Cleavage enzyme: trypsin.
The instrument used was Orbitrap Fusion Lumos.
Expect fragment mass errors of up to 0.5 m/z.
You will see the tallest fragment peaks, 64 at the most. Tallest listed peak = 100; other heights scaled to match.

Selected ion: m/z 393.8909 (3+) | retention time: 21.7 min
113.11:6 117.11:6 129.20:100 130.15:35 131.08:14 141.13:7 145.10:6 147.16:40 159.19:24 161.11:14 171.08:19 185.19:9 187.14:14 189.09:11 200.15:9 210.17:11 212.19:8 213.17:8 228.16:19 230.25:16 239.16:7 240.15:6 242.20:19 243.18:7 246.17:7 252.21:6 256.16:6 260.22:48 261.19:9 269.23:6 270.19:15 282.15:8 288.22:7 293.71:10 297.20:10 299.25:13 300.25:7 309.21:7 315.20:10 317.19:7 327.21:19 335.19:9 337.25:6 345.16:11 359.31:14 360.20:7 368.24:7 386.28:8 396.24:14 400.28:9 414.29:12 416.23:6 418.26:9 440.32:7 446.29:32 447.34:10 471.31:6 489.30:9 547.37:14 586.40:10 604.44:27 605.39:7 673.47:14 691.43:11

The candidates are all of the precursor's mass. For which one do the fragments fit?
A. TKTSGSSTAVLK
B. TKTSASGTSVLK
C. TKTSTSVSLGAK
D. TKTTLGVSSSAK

Answer B: TKTSASGTSVLK. Looking at matched b and y ions, we get 7 for A, 13 for B, 5 for C and 3 for D.

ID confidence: 99%
What each peak is:
* 129.20 = y_1-H2O+
* 147.16 = y_1+
* 212.19 = b_2-H2O+
* 213.17 = b_2-NH3+
* 230.25 = b_2+
* 242.20 = y_2-H2O+
* 260.22 = y_2+
* 317.19 = b_7++
* 337.25 = y_7-H2O++
* 359.31 = y_3+
* 400.28 = b_4-H2O+
* 418.26 = b_4+
* 446.29 = y_4+
* 447.34 = y_4+ 13C
* 471.31 = b_5-H2O+
* 489.30 = b_5+
* 547.37 = y_5+
* 604.44 = y_6+
* 605.39 = y_6+ 13C
* 691.43 = y_7+